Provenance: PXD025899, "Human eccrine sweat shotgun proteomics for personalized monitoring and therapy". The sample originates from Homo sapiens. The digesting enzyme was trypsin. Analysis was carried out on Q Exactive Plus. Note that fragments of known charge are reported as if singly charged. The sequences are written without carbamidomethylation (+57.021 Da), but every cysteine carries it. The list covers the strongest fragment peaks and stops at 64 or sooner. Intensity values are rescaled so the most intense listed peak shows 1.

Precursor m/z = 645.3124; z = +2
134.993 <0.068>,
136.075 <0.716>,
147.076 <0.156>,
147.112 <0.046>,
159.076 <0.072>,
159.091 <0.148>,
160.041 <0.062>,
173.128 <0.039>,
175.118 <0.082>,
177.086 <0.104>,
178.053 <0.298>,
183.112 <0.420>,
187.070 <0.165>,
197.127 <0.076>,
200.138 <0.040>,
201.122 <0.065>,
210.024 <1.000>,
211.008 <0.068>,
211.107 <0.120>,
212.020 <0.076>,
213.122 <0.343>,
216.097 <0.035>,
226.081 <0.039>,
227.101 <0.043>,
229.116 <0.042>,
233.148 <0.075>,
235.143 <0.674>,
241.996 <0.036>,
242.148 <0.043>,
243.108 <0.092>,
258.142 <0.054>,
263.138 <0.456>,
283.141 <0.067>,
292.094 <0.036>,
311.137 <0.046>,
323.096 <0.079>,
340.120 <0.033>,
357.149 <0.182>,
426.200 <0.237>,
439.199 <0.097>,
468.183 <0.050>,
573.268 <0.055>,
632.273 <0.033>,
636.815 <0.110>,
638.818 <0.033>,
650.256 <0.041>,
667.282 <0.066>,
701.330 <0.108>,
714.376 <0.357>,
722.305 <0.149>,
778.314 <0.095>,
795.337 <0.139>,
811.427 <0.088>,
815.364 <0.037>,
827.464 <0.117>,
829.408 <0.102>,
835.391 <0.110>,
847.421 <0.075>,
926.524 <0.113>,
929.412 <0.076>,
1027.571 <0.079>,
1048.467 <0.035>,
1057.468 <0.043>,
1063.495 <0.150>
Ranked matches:
1. YVYFQNNQIT - 0.99
Mods: none
Chemical formula: C60H84N14O18
Theoretical neutral mass: 1288.6088 Da
Mass error: +1.1 ppm
Explained intensity: 30%
Backbone bonds with an ion: 7 of 9
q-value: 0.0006
Organism: Homo sapiens
Precursor neutral mass: 1288.610 Da
Termini: one end was not made by the enzyme
Residues whose order the peaks leave open: Y1-V2, I9-T10
What each peak is: Imm-Y (136.075), a2 (235.143), b2 (263.138), b3 (426.200), internal QNN (357.149), b5 (701.330), b7 (929.412), y2 (233.148), b4 (573.268), b8 (1057.468), b6 (815.364)